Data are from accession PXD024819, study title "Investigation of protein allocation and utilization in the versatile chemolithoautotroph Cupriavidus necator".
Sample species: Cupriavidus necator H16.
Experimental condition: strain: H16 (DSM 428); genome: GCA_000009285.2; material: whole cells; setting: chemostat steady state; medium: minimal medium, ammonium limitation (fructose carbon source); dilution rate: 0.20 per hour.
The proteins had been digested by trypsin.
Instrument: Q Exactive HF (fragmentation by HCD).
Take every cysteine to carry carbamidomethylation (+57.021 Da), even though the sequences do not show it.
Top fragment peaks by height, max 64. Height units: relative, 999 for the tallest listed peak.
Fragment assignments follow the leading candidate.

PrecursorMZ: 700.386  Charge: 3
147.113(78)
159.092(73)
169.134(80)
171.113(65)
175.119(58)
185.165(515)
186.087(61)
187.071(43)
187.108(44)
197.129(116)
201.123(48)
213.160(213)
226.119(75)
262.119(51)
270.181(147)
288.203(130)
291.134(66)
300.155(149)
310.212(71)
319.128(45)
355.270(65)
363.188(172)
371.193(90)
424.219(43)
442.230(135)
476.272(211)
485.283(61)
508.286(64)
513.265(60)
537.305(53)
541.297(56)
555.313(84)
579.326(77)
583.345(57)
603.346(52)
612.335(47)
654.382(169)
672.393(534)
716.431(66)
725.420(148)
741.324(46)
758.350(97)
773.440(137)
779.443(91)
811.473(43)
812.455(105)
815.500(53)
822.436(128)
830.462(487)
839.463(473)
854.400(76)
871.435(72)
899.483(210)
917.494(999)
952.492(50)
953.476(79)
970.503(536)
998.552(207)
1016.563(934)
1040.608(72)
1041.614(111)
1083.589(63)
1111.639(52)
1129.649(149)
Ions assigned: 147.113 (y1), 169.134 (int PV-28), 171.113 (int IG), 185.165 (a2), 186.087 (int AN), 187.108 (int VS), 197.129 (int PV), 201.123 (int LS), 213.160 (b2), 270.181 (b3), 300.155 (int GLE), 310.212 (int PVL), 363.188 (y3), 371.193 (int GLEA), 476.272 (y4), 583.345 (b6), 654.382 (b7), 672.393 (y6), 725.420 (b8), 773.440 (y7), 811.473 (a9), 812.455 (y8-18), 822.436 (b9-17), 830.462 (y8), 839.463 (b9), 899.483 (y9-18), 917.494 (y9), 952.492 (b10-18), 953.476 (b10-17), 970.503 (b10), 998.552 (y10-18), 1016.563 (y10), 1083.589 (b11), 1111.639 (y11-18), 1129.649 (y11)
Interpretation: VIGLEAAANMIVSGTPVLSEK
Probability correct: 99%
Modifications: none | Molecular formula: C92H159N23O30S | Theoretical neutral mass: 2098.1344 Da | Matched intensity: 79% | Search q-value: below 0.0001 | Source protein: 3-hydroxyacyl-CoA dehydrogenase (H16_A1526, Q0KBG3) | Position in protein: 143-163 | Measured neutral mass: 2098.136 Da | Stretches of unproven order: V1-I2, L4-A6, P16-V17, S19-E20